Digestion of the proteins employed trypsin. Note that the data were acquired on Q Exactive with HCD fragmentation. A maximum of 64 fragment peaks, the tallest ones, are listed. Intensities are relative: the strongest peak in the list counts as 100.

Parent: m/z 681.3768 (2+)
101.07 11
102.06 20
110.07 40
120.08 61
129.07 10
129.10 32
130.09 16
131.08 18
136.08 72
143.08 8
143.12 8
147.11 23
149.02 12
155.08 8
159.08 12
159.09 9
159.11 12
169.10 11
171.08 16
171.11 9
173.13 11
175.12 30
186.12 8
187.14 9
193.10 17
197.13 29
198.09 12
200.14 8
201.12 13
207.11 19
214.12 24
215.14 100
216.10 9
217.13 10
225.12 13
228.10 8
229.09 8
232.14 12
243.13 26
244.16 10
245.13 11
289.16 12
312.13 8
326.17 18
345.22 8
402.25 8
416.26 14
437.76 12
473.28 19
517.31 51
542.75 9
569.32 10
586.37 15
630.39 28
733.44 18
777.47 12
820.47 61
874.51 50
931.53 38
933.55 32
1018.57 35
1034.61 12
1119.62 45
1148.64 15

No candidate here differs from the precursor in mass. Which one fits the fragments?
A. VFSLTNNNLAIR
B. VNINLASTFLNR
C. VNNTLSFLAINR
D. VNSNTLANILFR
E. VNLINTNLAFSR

C; VNNTLSFLAINR. b and y ion matches: 2 for A, 5 for B, 11 for C, 4 for D and 3 for E.

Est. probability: 0.90
Assignments:
- 120.08: imm. F
- 175.12: y1
- 186.12: a2
- 214.12: b2
- 289.16: y2
- 402.25: y3
- 473.28: y4
- 586.37: y5
- 733.44: y6
- 820.47: y7
- 933.55: y8
- 1034.61: y9
- 1148.64: y10